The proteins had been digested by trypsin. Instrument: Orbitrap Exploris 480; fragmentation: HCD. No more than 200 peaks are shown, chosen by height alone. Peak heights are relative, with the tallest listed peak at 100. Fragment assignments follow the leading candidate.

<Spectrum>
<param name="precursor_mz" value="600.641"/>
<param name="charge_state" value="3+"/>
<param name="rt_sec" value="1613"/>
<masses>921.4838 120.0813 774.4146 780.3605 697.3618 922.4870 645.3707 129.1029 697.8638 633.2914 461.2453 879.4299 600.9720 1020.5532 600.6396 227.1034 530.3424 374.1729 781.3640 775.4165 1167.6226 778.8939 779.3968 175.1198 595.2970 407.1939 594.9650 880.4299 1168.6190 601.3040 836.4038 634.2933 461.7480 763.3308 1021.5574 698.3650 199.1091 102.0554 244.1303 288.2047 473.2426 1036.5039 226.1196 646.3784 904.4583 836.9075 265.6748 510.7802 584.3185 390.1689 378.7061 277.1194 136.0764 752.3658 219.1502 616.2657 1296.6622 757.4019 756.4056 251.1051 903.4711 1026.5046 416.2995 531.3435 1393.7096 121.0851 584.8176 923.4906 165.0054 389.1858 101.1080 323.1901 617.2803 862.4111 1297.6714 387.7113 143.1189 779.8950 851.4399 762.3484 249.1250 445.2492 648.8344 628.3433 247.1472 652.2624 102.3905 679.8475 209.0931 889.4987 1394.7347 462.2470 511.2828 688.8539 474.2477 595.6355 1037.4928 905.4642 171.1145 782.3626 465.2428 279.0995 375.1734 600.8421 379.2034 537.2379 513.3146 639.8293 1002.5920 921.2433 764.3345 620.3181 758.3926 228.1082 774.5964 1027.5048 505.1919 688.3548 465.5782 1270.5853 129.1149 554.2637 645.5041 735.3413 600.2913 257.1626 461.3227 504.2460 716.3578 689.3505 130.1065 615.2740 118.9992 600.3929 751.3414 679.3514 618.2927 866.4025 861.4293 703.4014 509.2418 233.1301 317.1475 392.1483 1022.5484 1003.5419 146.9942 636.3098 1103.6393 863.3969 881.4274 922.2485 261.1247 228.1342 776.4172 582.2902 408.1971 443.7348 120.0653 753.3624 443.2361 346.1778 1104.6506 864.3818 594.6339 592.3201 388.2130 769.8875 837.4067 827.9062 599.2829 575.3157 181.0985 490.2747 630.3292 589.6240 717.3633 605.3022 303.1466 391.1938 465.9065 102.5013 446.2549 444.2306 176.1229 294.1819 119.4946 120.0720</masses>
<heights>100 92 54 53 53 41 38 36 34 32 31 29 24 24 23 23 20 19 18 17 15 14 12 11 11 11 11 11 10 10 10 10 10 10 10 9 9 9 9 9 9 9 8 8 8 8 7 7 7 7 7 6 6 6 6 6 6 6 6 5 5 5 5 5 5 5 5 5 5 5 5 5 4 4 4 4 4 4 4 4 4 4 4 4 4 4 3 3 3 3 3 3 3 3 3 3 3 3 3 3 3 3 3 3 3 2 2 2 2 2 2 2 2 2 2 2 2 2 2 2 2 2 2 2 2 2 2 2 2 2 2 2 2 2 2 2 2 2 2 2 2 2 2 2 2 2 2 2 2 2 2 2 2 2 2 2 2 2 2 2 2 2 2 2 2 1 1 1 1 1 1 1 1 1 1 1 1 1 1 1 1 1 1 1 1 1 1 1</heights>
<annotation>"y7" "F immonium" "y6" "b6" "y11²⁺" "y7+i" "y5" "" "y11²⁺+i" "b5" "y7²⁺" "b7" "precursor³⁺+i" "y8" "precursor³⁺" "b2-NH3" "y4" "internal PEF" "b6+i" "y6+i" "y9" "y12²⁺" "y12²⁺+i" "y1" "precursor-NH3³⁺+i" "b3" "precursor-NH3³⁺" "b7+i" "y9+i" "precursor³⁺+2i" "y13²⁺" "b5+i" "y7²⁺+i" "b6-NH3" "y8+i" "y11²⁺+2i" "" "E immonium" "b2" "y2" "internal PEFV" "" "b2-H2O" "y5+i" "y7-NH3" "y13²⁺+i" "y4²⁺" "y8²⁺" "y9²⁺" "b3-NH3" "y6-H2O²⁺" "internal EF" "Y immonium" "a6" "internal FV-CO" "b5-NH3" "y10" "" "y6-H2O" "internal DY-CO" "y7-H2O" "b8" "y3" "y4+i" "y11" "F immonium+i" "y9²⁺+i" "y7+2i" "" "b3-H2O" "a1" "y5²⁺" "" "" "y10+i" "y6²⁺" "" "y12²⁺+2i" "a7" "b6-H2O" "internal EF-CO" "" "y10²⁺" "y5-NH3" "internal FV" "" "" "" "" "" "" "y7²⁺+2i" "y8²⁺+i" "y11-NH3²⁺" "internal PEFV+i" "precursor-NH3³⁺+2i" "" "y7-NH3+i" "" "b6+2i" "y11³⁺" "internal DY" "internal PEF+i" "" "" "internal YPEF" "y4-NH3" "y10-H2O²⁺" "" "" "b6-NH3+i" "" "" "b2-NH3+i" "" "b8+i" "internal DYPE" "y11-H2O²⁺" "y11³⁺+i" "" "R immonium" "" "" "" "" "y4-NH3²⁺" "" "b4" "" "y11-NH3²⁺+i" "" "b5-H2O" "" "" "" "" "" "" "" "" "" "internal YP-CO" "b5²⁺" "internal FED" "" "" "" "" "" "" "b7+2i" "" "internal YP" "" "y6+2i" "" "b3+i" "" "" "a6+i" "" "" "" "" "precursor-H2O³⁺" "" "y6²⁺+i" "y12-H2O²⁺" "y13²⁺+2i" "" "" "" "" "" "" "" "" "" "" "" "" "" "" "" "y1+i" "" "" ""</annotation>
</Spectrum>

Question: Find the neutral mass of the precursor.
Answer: M = (m/z − 1.00728) × 3 = 1798.901 Da.

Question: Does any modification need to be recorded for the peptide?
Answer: No.

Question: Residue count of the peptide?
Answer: It has 14 residues.

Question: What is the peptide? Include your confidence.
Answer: KDYPEFVFEDNKIR (prob. 0.99)